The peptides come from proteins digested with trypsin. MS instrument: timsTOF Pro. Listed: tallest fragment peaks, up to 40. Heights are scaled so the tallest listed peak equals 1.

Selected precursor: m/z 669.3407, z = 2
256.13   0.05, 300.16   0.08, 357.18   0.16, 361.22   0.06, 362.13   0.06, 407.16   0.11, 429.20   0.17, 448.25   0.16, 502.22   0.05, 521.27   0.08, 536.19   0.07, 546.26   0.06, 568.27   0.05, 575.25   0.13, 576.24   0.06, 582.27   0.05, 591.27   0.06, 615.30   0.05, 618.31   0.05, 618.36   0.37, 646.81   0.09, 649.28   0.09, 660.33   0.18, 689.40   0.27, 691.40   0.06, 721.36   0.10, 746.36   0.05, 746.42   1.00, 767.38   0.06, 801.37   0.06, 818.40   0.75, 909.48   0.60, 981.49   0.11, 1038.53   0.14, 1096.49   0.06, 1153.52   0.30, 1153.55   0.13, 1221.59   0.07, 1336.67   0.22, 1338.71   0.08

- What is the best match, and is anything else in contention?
  ALDEYGAGLSSVR (confidence 99%)

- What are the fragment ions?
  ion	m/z
b3	300.16
y3	361.22
b4	429.20
y4	448.25
y11-H2O 2+	568.27
y6	618.36
b6	649.28
prec-H2O 2+	660.33
y7	689.40
y8	746.42
y9	909.48
y10	1038.53
y11	1153.55
Likely co-fragmented peptide: AIGDYPAEYNPK/2 at m/z 669.32, with b4 357.18, y4 521.27, y6 721.36, y7 818.40, y9 1096.49, y10 1153.52